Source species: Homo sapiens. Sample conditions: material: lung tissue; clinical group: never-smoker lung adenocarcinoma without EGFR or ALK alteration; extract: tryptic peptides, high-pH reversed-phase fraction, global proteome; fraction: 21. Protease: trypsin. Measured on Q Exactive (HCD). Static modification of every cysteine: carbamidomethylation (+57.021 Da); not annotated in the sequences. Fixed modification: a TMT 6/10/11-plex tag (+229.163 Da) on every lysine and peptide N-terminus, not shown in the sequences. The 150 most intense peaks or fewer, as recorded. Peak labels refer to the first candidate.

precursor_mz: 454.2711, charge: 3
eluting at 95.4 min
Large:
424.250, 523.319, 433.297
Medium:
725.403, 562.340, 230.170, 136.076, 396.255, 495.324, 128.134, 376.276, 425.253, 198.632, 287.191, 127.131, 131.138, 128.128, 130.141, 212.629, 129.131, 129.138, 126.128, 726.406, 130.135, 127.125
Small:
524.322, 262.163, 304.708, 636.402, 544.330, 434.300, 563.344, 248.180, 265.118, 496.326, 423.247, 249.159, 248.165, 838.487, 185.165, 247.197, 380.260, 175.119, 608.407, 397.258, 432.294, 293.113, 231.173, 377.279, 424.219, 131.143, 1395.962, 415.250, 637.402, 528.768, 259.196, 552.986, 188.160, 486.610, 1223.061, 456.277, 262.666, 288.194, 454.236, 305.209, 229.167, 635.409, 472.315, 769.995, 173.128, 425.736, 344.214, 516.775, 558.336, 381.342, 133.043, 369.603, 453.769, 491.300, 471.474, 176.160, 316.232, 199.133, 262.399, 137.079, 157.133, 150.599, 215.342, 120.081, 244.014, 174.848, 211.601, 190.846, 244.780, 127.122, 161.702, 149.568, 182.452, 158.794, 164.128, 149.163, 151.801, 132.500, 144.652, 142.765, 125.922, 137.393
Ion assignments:
m/z 424.250: b2
m/z 523.319: b3
m/z 433.297: y2
m/z 725.403: y4
m/z 562.340: y3
m/z 230.170: whole tag
m/z 136.076: imm Y
m/z 396.255: a2
m/z 495.324: a3
m/z 128.134: reporter
m/z 376.276: y1
m/z 425.253: b2 isotope
m/z 287.191: b1
m/z 127.131: reporter
m/z 131.138: reporter
m/z 128.128: reporter
m/z 130.141: reporter
m/z 212.629: b2^2+
m/z 129.131: reporter
m/z 129.138: reporter
m/z 126.128: reporter
m/z 726.406: y4 isotope
m/z 130.135: reporter
m/z 127.125: reporter
m/z 524.322: b3 isotope
m/z 262.163: b3^2+
m/z 636.402: b4
m/z 544.330: y3-H2O
m/z 434.300: y2 isotope
m/z 563.344: y3 isotope
m/z 265.118: YE-CO internal
m/z 496.326: a3 isotope
m/z 838.487: y5
m/z 608.407: a4
m/z 397.258: a2 isotope
m/z 293.113: YE internal
m/z 231.173: whole tag isotope
m/z 377.279: y1 isotope
m/z 131.143: reporter
m/z 637.402: b4 isotope
m/z 259.196: a1
m/z 262.666: b3^2+ isotope
m/z 288.194: b1 isotope
m/z 137.079: imm Y isotope
m/z 127.122: reporter
Proposed sequence: GHVIYEGK - 99%
Error: -0.1 ppm; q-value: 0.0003; Precursor neutral mass: 1359.791 Da; Residues whose order the peaks leave open: none